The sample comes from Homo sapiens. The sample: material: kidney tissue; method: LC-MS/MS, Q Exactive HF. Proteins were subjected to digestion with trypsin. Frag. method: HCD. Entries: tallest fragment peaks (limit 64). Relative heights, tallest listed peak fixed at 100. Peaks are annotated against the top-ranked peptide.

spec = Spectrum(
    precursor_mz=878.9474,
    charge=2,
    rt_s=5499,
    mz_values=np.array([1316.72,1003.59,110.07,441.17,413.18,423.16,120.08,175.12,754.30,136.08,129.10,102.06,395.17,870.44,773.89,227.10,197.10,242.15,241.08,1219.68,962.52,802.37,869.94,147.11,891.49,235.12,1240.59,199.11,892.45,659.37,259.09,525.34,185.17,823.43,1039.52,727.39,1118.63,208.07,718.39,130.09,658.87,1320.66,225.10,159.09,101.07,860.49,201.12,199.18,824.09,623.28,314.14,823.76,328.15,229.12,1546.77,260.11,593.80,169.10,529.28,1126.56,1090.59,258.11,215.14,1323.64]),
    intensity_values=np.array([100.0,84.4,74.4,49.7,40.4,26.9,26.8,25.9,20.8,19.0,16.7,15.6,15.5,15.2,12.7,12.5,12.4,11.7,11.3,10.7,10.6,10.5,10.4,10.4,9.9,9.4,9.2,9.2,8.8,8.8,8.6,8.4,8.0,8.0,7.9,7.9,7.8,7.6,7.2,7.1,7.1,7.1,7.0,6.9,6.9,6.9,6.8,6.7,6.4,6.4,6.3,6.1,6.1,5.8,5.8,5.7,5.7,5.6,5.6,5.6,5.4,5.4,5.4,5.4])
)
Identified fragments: 175.12 -> y1 | 1003.59 -> y9 | 1118.63 -> y10 | 1219.68 -> y11 | 1316.72 -> y12 | 658.87 -> y12++ | 727.39 -> y13++ | 441.17 -> b4 | 754.30 -> b7 | 718.39 -> y13-H2O++ | 423.16 -> b4-H2O | 413.18 -> a4 | 869.94 -> p-H2O++ | 870.44 -> p-NH3++ | 197.10 -> internal SH-CO | 199.11 -> internal PT | 215.14 -> internal LT | 225.10 -> internal SH | 235.12 -> internal HP | 314.14 -> internal PTD | 110.07 -> Imm-H | 120.08 -> Imm-F | 659.37 -> y12++ 13C
Proposed peptide: DTSHPTDPLTSFLGLR (90%)
Modified residues: none; Calculated mass: 1755.8792 Da; Error: +0.6 ppm; Intensity explained: 62%; Observed mass: 1755.880 Da; Order not fixed by the main ion series: D1-S3, P8-L15